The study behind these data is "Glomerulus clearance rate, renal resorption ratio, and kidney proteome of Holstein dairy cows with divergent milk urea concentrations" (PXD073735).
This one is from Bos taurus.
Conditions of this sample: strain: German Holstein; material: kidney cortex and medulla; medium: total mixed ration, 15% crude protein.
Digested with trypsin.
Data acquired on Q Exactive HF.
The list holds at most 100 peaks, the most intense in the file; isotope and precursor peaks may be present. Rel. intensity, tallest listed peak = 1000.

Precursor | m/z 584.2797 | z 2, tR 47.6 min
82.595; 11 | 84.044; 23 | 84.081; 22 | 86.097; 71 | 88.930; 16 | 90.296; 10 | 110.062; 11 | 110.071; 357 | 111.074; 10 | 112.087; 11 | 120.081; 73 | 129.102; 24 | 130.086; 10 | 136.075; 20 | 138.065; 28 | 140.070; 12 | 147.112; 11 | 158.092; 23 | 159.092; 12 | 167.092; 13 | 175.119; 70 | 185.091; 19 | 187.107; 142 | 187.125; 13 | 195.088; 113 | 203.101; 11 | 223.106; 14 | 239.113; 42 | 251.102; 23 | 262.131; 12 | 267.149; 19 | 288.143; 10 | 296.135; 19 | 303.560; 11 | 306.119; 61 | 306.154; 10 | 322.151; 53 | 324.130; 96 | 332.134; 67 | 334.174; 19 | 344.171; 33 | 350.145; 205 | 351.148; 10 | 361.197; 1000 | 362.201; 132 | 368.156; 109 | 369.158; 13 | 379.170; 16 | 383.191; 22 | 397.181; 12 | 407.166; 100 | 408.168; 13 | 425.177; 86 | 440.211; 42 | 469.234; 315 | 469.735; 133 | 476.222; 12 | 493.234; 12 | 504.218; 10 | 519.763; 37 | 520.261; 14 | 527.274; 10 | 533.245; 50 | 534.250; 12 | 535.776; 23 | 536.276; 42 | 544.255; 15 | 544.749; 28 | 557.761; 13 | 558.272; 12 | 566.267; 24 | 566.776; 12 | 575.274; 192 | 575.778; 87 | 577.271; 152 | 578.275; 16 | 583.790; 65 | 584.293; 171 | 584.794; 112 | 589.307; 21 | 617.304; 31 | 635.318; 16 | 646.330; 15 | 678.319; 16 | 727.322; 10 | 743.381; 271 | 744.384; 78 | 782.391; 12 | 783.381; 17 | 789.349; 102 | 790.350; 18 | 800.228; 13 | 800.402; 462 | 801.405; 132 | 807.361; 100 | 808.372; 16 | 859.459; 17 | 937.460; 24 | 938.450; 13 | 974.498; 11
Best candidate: ETHGPLGDWR 99%
Modified residues: none | Error: -1.7 ppm | Share of listed intensity explained: 74% | Cleavages seen: 9 of 9 | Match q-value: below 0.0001 | Taxon: Bos taurus
Ions assigned: 84.044 [imm E-H2O], 86.097 [imm L/I], 110.071 [imm H], 111.074 [imm H iso1], 112.087 [imm R-NH3], 158.092 [y1-NH3], 159.092 [imm W], 167.092 [internal HG-CO], 175.119 [y1], 195.088 [internal HG], 203.101 [a2], 239.113 [internal TH], 296.135 [internal THG], 344.171 [y2-NH3], 350.145 [b3-H2O], 351.148 [b3-H2O iso1], 361.197 [y2], 362.201 [y2 iso1], 368.156 [b3], 369.158 [b3 iso1], 383.191 [internal PLGD], 397.181 [a4], 407.166 [b4-H2O], 408.168 [b4-H2O iso1], 425.177 [b4], 469.234 [y8²⁺], 469.735 [y8²⁺ iso1], 476.222 [y3], 504.218 [b5-H2O], 519.763 [y9²⁺], 520.261 [y9²⁺ iso1], 533.245 [y4], 534.250 [y4 iso1], 575.274 [p-H2O²⁺], 575.778 [p-H2O²⁺ iso1], 617.304 [b6-H2O], 635.318 [b6], 646.330 [y5], 743.381 [y6], 744.384 [y6 iso1], 782.391 [y7-H2O], 783.381 [y7-NH3], 789.349 [b8-H2O], 790.350 [b8-H2O iso1], 800.402 [y7], 801.405 [y7 iso1], 807.361 [b8], 808.372 [b8 iso1], 937.460 [y8]